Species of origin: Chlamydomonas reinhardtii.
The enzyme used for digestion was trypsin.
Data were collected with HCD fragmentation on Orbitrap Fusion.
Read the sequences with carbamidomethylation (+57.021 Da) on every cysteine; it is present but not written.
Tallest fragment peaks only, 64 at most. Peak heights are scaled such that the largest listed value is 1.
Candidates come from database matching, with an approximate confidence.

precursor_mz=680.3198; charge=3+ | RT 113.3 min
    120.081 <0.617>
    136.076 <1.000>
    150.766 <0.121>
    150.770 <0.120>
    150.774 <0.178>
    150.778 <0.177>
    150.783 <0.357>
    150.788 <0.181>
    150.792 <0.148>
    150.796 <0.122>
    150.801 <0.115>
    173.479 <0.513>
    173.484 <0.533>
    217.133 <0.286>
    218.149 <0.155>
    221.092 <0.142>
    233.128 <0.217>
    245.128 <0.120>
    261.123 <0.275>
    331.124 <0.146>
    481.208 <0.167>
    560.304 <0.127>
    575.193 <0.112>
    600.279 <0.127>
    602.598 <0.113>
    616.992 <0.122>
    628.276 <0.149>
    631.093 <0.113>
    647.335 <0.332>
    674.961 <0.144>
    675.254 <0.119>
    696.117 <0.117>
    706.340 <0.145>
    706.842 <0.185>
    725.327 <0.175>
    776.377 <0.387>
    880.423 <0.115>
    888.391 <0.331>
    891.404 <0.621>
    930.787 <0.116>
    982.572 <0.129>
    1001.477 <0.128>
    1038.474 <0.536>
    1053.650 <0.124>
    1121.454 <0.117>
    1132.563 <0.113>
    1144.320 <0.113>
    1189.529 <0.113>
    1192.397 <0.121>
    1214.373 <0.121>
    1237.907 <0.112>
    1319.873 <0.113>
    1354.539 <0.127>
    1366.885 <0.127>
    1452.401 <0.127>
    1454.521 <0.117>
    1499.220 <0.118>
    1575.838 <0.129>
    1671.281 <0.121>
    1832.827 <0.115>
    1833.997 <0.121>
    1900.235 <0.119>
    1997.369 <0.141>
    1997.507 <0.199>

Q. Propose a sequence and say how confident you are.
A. YGYPFPYLFDESQDVAK (prob. 99%)

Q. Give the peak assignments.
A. 120.08 -> F immonium; 136.08 -> Y immonium; 218.15 -> y2; 221.09 -> b2; 331.12 -> int(SQD); 481.21 -> b4; 560.30 -> y5; 600.28 -> a5; 628.28 -> b5; 647.34 -> y6; 706.34 -> y12 2+; 706.84 -> y12 2+ 13C; 725.33 -> b6; 776.38 -> y7; 888.39 -> b7; 891.40 -> y8; 1001.48 -> b8; 1038.47 -> y9